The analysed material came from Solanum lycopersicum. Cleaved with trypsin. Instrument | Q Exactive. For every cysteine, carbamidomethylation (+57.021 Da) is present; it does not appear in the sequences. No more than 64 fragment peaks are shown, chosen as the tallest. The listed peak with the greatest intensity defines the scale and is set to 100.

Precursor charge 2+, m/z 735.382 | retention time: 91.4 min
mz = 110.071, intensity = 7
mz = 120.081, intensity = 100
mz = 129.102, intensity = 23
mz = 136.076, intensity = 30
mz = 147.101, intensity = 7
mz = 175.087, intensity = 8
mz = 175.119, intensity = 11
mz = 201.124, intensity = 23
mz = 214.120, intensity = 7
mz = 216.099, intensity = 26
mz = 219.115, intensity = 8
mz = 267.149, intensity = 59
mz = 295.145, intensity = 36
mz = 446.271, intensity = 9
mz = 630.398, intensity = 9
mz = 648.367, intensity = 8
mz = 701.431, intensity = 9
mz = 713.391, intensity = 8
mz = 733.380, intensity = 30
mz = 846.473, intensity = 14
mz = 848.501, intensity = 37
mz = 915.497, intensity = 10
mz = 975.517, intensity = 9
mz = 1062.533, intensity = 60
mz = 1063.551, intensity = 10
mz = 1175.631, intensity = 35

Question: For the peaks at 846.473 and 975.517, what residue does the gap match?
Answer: The gap amounts to 129.044; the matching residue is glutamate (E) at residue mass 129.043.

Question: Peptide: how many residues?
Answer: It contains 12 residues.

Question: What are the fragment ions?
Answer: 120.081 (immonium F), 175.119 (y1+), 201.124 (internal-IS), 267.149 (a2+), 295.145 (b2+), 733.380 (y6+), 846.473 (y7+), 975.517 (y8+), 1062.533 (y9+), 1175.631 (y10+)

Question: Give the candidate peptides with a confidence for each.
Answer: FFISELSELTQR
Probability correct: 0.99
Apparently also in the isolation window: KDEQLVISNNNVFAALGTLR (3+, m/z 734.73): 446.271 (y4+), 630.398 (y6+), 701.431 (y7+), 713.391 (b6+), 848.501 (y8+)